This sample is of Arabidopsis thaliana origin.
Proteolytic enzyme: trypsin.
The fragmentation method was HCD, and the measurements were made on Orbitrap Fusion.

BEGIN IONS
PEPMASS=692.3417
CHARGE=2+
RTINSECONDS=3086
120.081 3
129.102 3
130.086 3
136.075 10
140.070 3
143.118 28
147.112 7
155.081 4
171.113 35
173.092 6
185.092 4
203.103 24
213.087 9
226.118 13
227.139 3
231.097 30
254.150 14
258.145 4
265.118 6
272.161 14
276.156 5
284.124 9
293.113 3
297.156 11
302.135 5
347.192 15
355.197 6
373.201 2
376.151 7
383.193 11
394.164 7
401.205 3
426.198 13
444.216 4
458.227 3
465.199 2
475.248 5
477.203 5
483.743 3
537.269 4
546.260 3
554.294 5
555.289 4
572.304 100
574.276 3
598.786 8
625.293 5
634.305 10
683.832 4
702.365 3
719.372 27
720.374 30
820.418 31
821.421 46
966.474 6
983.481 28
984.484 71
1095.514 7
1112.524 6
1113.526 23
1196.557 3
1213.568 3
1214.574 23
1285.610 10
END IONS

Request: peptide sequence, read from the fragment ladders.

For the precursor at m/z 692.3417 in charge state 2+, the neutral mass is 1382.669 Da.

y ions, from the C-terminus, starting at water plus a proton (19.018):
y1 147.112: +128.094 = K
y2 276.156: +129.044 = E
y3 347.192: +71.036 = A
y4 475.248: +128.056 = Q
y5 572.304: +97.056 = P
y6 719.372: +147.068 = F
y7 820.418: +101.046 = T
y8 983.481: +163.063 = Y
y9 1112.524: +129.043 = E
y10 1213.568: +101.044 = T
Remaining mass between the last y ion and MH+: 170.11 = a gap (could be A + V, or G + L/I, in either order)

b ladder, read from the N-terminal end, beginning with a proton (1.007):
b2 171.113: +170.106 = a gap (could be A + V, or G + L/I, in either order)
b3 272.161: +101.048 = T
b4 401.205: +129.044 = E

The steps fix [170.106]TEYTFPQAEK, where a mass stands for residues that they leave open.

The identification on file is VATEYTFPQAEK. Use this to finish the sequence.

The gap of 170.106 is VA, calculated 170.106.
Whole peptide: calculated 1382.672 Da, measured 1382.669.

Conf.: 99%
Assigned peaks: 147.11 = y1; 276.16 = y2; 347.19 = y3; 475.25 = y4; 572.30 = y5; 719.37 = y6; 820.42 = y7; 983.48 = y8; 1112.52 = y9; 1213.57 = y10; 171.11 = b2; 272.16 = b3; 401.21 = b4; 129.10 = y1-H2O; 130.09 = y1-NH3; 258.15 = y2-H2O; 458.23 = y4-NH3; 554.29 = y5-H2O; 254.15 = b3-H2O; 383.19 = b4-H2O; 546.26 = b5-H2O; 143.12 = a2; 683.83 = precursor-NH3++; 155.08 = internal-AT-H2O; 173.09 = internal-AT; 203.10 = internal-TE-CO; 213.09 = internal-TE-H2O; 226.12 = internal-PQ; 231.10 = internal-TE; 265.12 = internal-YT; 284.12 = internal-ATE-H2O; 293.11 = internal-EY; 297.16 = internal-PQA; 302.14 = internal-ATE; 426.20 = internal-PQAE; 465.20 = internal-ATEY; 120.08 = imm. F; 136.08 = imm. Y